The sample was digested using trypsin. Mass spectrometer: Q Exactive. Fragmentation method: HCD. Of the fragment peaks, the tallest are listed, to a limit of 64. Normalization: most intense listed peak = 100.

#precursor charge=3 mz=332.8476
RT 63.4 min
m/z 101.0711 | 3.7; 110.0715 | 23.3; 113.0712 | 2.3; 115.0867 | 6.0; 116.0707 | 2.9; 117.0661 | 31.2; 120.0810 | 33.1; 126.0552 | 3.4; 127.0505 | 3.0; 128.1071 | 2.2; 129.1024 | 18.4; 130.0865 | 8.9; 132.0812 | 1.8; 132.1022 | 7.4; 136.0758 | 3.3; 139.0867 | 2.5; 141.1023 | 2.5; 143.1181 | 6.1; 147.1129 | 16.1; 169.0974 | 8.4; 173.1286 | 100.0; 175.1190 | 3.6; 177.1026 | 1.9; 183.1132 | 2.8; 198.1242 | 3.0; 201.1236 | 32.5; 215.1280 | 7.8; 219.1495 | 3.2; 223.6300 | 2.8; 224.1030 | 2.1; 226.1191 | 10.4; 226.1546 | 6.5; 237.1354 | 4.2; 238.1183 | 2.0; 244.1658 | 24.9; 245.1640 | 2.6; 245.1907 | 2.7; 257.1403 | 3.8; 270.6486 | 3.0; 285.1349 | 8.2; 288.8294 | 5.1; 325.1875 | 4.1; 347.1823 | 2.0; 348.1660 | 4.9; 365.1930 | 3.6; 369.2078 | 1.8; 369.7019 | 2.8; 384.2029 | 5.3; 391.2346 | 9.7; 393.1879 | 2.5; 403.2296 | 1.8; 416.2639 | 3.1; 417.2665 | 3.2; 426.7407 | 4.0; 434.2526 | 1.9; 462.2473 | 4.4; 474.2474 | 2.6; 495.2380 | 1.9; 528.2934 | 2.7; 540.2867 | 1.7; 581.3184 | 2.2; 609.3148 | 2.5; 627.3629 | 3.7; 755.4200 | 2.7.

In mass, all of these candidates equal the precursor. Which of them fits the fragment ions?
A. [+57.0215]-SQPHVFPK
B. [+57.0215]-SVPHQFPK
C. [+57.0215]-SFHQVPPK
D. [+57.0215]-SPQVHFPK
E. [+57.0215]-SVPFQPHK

Chosen: D ([+57.0215]-SPQVHFPK).

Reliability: good, 90%
Identified fragments:
- 101.0711: immonium Q
- 110.0715: immonium H
- 117.0661: a1
- 120.0810: immonium F
- 129.1024: y1-H2O
- 130.0865: y1-NH3
- 147.1129: y1
- 224.1030: b2-H2O
- 226.1546: y2-H2O
- 244.1658: y2
- 325.1875: int(PQV)
- 365.1930: int(QVH)
- 369.7019: y6-NH3(2+)
- 384.2029: int(VHF)
- 391.2346: y3
- 426.7407: y7(2+)
- 462.2473: int(PQVH)
- 528.2934: y4
- 609.3148: int(PQVHF)
- 627.3629: y5
- 755.4200: y6